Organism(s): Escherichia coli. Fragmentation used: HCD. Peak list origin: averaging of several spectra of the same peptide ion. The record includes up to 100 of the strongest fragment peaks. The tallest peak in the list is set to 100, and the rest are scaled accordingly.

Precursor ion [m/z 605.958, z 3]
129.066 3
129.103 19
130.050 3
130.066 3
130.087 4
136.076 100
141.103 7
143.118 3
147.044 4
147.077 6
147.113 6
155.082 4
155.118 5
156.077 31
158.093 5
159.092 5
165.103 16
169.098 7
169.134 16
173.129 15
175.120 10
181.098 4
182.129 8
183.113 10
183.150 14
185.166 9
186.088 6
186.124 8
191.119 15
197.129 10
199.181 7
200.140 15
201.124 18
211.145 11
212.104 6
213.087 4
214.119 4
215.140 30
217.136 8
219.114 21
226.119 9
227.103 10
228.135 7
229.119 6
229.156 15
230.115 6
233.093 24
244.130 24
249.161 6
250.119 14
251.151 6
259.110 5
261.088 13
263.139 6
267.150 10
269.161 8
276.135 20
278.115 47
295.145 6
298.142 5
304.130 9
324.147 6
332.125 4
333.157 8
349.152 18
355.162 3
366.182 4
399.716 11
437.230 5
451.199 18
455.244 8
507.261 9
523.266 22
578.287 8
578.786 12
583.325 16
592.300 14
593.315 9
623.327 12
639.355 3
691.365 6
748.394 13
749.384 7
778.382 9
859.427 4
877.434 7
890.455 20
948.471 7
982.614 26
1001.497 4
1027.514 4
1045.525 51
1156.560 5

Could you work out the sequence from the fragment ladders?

Precursor m/z 605.958 at 3+ works out to 1814.852 Da neutral mass.

With water plus a proton (19.018) as the starting point, the y ladder from the C-terminus reads:
y1 156.077: +137.059 = H
y2 269.161: +113.084 = L/I
y3 455.244: +186.083 = W
y4 592.300: +137.056 = H
y5 691.365: +99.065 = V
y6 748.394: +57.029 = G
y7 877.434: +129.040 = E
y8 948.471: +71.037 = A
y9 1045.525: +97.054 = P
Last y -> MH+ (whole peptide): 770.33 = residues not identified by this step

For the b series, read from the N-terminus and start from a proton (1.007):
b2 278.115: +277.108 = perhaps N + Y (order unknown)
b3 349.152: +71.037 = A

Between the cleavages of b 349.152 and y 1045.525, by the precursor mass: 422.19 = residues not identified by this step

These singly charged ions give only part of the sequence: (277.108 Da)A(422.19 Da)PAEGVHWLH. Each L may be isoleucine.

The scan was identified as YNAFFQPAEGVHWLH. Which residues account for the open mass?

YN weighs 277.106, for the gap of 277.108.
FFQ weighs 422.195, for the gap of 422.19.
Peptide mass: 1814.853 Da (calculated).

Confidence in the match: very strong
Explained peaks:
mz,ion
156.08,y1 +H
269.16,y2 +L
455.24,y3 +W
592.30,y4 +H
691.37,y5 +V
748.39,y6 +G
877.43,y7 +E
948.47,y8 +A
1045.53,y9 +P
523.27,y9^2+
278.12,b2 +YN
349.15,b3 +A
251.15,y2-H2O
437.23,y3-H2O
859.43,y7-H2O
1027.51,y9-H2O
1156.56,y10-NH3
578.29,y10-H2O^2+
578.79,y10-NH3^2+
261.09,b2-NH3
332.13,b3-NH3
250.12,a2
298.14,int(PAE)
333.16,int(NAF)
355.16,int(PAEG)
366.18,int(AFF)
136.08,Imm-Y
159.09,Imm-W
749.38,y6 iso1